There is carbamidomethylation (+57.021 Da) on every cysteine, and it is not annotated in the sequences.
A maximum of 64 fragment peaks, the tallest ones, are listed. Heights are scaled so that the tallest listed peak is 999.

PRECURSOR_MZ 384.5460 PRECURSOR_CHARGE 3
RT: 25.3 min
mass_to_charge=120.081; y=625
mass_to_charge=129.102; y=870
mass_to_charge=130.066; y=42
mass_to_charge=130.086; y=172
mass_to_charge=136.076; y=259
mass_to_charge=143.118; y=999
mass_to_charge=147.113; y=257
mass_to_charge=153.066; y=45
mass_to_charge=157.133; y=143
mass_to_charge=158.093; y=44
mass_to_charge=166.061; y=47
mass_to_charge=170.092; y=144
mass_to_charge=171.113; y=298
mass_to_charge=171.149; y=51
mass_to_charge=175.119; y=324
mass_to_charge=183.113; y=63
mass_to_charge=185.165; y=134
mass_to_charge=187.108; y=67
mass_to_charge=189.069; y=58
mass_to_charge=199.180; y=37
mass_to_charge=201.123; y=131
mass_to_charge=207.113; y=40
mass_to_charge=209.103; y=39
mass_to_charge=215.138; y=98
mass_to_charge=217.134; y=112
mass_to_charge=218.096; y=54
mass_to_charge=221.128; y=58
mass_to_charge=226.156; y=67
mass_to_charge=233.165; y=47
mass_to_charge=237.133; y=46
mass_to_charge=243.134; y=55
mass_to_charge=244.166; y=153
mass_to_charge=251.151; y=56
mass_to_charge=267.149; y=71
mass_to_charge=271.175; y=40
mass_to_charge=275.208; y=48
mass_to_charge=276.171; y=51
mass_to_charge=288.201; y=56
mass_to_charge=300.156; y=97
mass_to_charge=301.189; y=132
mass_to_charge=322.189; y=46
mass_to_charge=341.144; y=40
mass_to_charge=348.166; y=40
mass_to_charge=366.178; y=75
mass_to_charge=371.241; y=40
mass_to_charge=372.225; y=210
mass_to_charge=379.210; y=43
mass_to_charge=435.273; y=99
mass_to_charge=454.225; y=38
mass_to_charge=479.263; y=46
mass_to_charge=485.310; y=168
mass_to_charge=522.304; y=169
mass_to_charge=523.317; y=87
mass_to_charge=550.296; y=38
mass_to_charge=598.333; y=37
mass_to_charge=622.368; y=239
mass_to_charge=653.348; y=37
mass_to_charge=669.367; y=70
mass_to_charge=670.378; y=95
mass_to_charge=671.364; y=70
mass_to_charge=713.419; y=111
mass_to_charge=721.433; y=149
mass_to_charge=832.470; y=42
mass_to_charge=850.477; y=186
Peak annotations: [(129.10, "y1-H2O"), (130.09, "y1-NH3"), (147.11, "y1"), (189.07, "b2"), (226.16, "y2-H2O"), (244.17, "y2"), (300.16, "internal GIE"), (301.19, "y3"), (322.19, "internal HLA"), (348.17, "internal EVH-H2O"), (366.18, "internal EVH"), (372.23, "y4"), (379.21, "internal HLAG"), (479.26, "internal IEVH"), (485.31, "y5"), (622.37, "y6"), (721.43, "y7"), (832.47, "y8-H2O"), (850.48, "y8")]
Interpretation: MGIEVHLAGPK [99%]
PTMs: none
Calculated mass: 1150.6169 Da
Precursor mass error: -0.6 ppm
Bonds covered: 9 of 10
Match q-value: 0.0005
Neutral mass: 1150.616 Da
Residues whose order the peaks leave open: M1-G2

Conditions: Digest: trypsin. Instrument and fragmentation method: Q Exactive HF, HCD.